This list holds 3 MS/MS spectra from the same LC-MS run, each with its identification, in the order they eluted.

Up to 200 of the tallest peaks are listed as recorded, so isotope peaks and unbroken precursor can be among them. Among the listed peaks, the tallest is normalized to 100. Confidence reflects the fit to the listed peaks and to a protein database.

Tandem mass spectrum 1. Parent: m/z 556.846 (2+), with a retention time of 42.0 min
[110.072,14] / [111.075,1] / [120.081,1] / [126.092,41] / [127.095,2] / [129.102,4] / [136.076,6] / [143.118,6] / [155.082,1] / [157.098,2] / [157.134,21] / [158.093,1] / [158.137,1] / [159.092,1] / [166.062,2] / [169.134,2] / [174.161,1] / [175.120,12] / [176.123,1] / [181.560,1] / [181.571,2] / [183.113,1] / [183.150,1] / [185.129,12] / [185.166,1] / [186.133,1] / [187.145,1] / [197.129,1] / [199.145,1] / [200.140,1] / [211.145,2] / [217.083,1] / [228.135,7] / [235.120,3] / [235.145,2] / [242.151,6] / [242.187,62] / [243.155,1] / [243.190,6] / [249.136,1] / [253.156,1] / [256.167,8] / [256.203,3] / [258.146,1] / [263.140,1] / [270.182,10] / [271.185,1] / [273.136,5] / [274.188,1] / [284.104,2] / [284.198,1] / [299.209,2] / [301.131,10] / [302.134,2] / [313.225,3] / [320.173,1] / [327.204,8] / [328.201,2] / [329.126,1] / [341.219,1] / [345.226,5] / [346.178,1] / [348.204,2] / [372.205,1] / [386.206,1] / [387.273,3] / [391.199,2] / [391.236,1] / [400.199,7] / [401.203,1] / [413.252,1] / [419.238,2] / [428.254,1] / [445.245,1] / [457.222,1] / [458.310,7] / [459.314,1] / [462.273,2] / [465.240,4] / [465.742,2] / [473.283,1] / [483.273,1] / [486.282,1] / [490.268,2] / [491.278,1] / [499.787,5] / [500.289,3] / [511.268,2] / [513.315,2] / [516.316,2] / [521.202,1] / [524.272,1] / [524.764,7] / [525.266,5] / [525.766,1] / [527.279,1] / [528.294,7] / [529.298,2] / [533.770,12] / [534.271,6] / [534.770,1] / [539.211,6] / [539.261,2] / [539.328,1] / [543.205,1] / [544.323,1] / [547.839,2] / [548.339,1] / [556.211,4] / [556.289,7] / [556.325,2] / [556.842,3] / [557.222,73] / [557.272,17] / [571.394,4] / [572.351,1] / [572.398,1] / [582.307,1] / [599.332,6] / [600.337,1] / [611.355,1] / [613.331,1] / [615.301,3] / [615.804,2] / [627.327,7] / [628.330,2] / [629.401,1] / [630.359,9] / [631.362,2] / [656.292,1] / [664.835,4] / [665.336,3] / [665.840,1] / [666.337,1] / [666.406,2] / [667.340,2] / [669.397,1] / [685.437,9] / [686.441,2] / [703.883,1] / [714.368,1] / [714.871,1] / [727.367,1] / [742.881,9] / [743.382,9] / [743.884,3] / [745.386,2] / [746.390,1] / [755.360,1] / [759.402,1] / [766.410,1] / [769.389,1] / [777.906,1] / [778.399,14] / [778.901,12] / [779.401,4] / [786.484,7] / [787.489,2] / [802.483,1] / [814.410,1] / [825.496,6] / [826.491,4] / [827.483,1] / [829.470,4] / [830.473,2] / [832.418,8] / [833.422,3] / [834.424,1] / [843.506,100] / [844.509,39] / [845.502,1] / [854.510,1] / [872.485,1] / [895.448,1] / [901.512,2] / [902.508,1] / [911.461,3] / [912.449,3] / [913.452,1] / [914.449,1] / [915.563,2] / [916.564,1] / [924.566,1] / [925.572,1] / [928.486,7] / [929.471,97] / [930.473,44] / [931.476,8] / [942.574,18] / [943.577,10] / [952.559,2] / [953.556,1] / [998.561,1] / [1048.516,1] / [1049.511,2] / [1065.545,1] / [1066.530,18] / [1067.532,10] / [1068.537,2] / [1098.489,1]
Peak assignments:
y1 +R	175.120
y2 +K[Acetyl]	345.226
y3 +L	458.310
y4 +L	571.394
y5 +N	685.437
y6 +T	786.484
y7 +G	843.506
y8 +V	942.574
b2 +K[Acetyl]V	270.182
b3 +G	327.204
b4 +T	428.254
y1-NH3	158.093
y2-NH3	328.201
y7-H2O	825.496
y7-H2O 2+	413.252
y8-H2O	924.566
b2-NH3	253.156
b5-NH3 2+	263.140
a1	143.118
a2	242.187
a3	299.209
parent-H2O 2+	547.839
parent 2+	556.842
internal VGT	258.146
internal NLL	341.219
internal GTNL	386.206
imm. K(ac)-NH3	126.092
imm. K(ac)-NH3 13C	127.095
y1 13C	176.123
a2 13C	243.190
b2 13C	271.185
y3 13C	459.314
parent-H2O 2+ 13C	548.339
y4 13C	572.398
y5 13C	686.441
y6 13C	787.489
y7 13C	844.509
y8-H2O 13C	925.572
y8 13C	943.577
Ranking:
1. K[Acetyl]VGTNLLK[Acetyl]R (prob. 0.90)
Calculated mass: 1111.6713 Da | Precursor neutral mass: 1111.677 Da

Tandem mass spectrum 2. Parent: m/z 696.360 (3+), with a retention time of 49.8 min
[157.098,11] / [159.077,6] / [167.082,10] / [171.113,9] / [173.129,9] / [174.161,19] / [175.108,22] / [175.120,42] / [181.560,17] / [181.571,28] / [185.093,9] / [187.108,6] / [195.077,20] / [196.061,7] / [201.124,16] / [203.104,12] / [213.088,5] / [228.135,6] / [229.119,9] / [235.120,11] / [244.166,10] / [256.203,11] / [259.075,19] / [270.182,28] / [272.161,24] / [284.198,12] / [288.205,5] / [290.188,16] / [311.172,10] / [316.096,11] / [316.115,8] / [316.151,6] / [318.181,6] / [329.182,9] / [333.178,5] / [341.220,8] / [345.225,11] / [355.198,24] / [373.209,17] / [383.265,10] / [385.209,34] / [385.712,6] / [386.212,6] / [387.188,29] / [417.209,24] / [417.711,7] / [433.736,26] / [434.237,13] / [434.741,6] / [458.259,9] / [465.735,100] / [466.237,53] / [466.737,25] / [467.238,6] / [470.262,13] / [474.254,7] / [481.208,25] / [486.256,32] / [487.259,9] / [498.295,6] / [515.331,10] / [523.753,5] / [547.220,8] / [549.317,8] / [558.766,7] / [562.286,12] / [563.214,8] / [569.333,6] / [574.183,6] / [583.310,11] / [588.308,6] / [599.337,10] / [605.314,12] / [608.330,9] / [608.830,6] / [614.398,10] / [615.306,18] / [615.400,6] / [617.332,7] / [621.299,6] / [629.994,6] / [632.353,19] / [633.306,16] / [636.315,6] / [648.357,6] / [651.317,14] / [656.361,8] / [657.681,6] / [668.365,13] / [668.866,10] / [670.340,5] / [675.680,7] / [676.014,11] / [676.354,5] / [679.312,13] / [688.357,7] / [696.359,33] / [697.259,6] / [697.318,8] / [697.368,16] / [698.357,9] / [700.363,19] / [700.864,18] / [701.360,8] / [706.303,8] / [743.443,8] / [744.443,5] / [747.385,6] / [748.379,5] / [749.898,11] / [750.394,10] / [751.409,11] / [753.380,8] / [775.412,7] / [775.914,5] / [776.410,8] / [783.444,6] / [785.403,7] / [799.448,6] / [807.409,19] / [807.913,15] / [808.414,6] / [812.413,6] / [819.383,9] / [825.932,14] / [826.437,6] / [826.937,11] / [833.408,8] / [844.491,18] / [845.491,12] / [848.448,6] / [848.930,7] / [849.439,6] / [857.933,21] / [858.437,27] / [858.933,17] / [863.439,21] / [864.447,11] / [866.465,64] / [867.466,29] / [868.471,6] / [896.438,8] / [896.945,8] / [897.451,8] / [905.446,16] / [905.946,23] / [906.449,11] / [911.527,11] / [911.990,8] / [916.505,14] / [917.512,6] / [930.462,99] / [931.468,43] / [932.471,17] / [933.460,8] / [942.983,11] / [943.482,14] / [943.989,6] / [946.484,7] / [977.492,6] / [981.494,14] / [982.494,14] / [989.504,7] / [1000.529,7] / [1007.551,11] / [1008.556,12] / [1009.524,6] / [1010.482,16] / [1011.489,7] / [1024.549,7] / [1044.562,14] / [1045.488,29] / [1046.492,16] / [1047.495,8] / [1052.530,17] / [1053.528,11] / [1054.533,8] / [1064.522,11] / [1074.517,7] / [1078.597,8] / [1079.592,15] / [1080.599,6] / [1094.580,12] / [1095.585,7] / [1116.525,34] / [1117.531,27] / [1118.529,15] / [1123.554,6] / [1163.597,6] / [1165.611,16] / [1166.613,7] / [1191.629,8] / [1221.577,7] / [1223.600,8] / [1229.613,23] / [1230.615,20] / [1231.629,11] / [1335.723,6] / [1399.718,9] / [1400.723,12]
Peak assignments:
y1 +R	175.120
y2 +I	288.205
y4 +NF	549.317
y6 +HM[Oxidation]	833.408
y6 2+	417.209
y7 +P	930.462
y7 2+	465.735
y8 +D	1045.488
y9 +A	1116.525
y9 2+	558.766
y10 +L	1229.613
y10 2+	615.306
y11 +K[Acetyl]	1399.718
y11 2+	700.363
y12 2+ +V	749.898
y13 2+ +D	807.409
y14 2+ +T	857.933
y15 2+ +K[Acetyl]	942.983
b2 +TT	203.104
b3 +K[Acetyl]	373.209
b3 2+	187.108
b4 +T	474.254
b6 +DV	688.357
y5-CH4SO	632.353
y6-CH4SO 2+	385.209
y7-CH4SO	866.465
y7-CH4SO 2+	433.736
y8-CH4SO	981.494
y9-CH4SO	1052.530
y10-CH4SO	1165.611
y10-CH4SO 2+	583.310
y11-CH4SO	1335.723
y11-CH4SO 2+	668.365
y13-CH4SO 2+	775.412
y14-CH4SO 2+	825.932
y14-H2O 2+	848.930
b2-H2O	185.093
b3-H2O	355.198
b4-NH3 2+	229.119
b6-H2O	670.340
a2	175.108
parent 3+	696.359
internal TDV	316.151
internal VK[Acetyl]L	383.265
internal K[Acetyl]TD	387.188
internal K[Acetyl]LAD	470.262
internal K[Acetyl]TDV	486.256
internal DVK[Acetyl]L	498.295
y6-CH4SO 2+ 13C	385.712
y6-CH4SO 2+ 13C2	386.212
y6 2+ 13C	417.711
y7-CH4SO 2+ 13C	434.237
y7-CH4SO 2+ 13C2	434.741
y7 2+ 13C	466.237
y7 2+ 13C2	466.737
y7 2+ 13C3	467.238
internal K[Acetyl]TDV 13C	487.259
y11-CH4SO 2+ 13C	668.866
y11 2+ 13C	700.864
y11 2+ 13C2	701.360
y12 2+ 13C	750.394
y13-CH4SO 2+ 13C	775.914
y13-CH4SO 2+ 13C2	776.410
y13 2+ 13C	807.913
y13 2+ 13C2	808.414
y14-CH4SO 2+ 13C	826.437
y14-CH4SO 2+ 13C2	826.937
y14-H2O 2+ 13C	849.439
y14 2+ 13C	858.437
y14 2+ 13C2	858.933
y7-CH4SO 13C	867.466
y7-CH4SO 13C2	868.471
y7 13C	931.468
y7 13C2	932.471
y15 2+ 13C	943.482
y15 2+ 13C2	943.989
y8-CH4SO 13C	982.494
y8 13C	1046.492
y8 13C2	1047.495
y9-CH4SO 13C	1053.528
y9-CH4SO 13C2	1054.533
y9 13C	1117.531
y9 13C2	1118.529
y10-CH4SO 13C	1166.613
y10 13C	1230.615
y10 13C2	1231.629
y11 13C	1400.723
Ranking:
1. TTK[Acetyl]TDVK[Acetyl]LADPHM[Oxidation]NFIR (prob. 0.90)
Calculated mass: 2086.0517 Da | Precursor neutral mass: 2086.058 Da

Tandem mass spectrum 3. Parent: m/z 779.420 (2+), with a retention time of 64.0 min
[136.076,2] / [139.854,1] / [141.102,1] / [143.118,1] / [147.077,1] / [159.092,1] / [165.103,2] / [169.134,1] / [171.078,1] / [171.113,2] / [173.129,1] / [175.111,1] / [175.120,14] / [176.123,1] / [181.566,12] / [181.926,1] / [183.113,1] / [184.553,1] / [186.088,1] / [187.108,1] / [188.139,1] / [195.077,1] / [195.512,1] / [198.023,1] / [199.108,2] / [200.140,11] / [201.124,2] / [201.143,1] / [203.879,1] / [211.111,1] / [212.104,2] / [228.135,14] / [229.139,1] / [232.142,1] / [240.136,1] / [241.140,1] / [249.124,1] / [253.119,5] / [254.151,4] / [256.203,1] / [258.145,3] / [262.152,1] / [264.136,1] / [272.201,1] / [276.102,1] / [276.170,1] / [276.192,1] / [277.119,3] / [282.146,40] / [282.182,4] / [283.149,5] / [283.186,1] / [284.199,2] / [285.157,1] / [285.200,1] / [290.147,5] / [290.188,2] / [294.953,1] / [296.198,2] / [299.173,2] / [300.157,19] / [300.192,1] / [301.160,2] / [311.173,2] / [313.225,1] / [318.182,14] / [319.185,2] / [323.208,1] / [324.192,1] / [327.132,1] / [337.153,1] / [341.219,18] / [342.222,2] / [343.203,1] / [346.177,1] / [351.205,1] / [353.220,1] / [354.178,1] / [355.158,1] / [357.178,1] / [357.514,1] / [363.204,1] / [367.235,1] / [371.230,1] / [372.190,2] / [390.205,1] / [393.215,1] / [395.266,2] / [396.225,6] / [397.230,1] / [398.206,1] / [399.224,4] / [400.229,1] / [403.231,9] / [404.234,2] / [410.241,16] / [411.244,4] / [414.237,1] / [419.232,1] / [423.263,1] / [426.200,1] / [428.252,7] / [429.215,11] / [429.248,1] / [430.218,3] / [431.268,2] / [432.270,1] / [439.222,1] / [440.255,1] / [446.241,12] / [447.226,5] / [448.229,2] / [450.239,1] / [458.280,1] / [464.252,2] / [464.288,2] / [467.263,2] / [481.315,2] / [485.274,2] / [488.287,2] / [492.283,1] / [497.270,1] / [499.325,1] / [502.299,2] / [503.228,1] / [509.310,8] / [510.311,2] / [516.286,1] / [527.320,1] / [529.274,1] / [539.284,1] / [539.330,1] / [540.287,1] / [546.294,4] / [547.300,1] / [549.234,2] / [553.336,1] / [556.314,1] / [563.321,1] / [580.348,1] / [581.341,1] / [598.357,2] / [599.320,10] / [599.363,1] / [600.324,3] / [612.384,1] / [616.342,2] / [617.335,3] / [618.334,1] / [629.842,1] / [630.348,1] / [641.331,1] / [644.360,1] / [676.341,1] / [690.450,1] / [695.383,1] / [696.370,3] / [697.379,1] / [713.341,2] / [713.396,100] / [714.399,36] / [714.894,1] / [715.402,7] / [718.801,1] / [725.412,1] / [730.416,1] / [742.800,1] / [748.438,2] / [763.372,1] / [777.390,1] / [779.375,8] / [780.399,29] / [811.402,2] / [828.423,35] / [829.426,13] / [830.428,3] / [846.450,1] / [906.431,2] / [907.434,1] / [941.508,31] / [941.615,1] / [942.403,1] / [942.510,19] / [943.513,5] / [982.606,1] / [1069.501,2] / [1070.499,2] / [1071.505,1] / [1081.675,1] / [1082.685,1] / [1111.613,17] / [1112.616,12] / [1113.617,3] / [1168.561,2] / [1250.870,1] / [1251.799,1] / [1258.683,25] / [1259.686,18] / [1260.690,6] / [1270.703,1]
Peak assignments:
y1 +R	175.120
y2 +D	290.147
y3 +I	403.231
y4 +V	502.299
y5 +N	616.342
y6 +P	713.396
y7 +D	828.423
y8 +L	941.508
y9 +K[Acetyl]	1111.613
y9 2+	556.314
y10 +F	1258.683
y10 2+	629.842
b2 +EK[Acetyl]	300.157
b3 +F	447.226
b4 +K[Acetyl]	617.335
b5 +L	730.416
y4-NH3	485.274
y6-H2O	695.383
y6-NH3	696.370
y7-NH3	811.402
b2-H2O	282.146
b3-H2O	429.215
b4-H2O	599.320
a3	419.232
internal PN	212.104
internal K[Acetyl]L-CO	256.203
internal K[Acetyl]L	284.199
internal K[Acetyl]F-CO	290.188
internal PNV	311.173
internal K[Acetyl]F	318.182
internal DPN	327.132
internal K[Acetyl]LD	399.224
internal DPNV	426.200
internal FK[Acetyl]L	431.268
internal K[Acetyl]FK[Acetyl]	488.287
internal PNVID	539.284
internal FK[Acetyl]LD	546.294
imm. K(ac)	143.118
y1 13C	176.123
b2-H2O 13C	283.149
b2 13C	301.160
internal K[Acetyl]F 13C	319.185
internal K[Acetyl]LD 13C	400.229
y3 13C	404.234
b3-H2O 13C	430.218
internal FK[Acetyl]L 13C	432.270
b3 13C	448.229
internal FK[Acetyl]LD 13C	547.300
b4-H2O 13C	600.324
b4 13C	618.334
y10 2+ 13C	630.348
y6-NH3 13C	697.379
y6 13C	714.399
y6 13C2	715.402
y7 13C	829.426
y7 13C2	830.428
y8 13C	942.510
y8 13C2	943.513
y9 13C	1112.616
y9 13C2	1113.617
y10 13C	1259.686
y10 13C2	1260.690
Ranking:
1. EK[Acetyl]FK[Acetyl]LDPNVIDR (prob. 0.90)
Calculated mass: 1556.8199 Da | Precursor neutral mass: 1556.825 Da

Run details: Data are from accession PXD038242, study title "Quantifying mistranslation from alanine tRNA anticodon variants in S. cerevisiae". The material is from Saccharomyces cerevisiae. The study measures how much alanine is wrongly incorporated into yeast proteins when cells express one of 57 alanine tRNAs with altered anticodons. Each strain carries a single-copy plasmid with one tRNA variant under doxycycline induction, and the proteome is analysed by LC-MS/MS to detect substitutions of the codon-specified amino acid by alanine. Sample details: material: cells; medium: medium lacking leucine and uracil. Enzyme: trypsin. Mass spectrometer: Orbitrap Eclipse. Fragmentation method: HCD.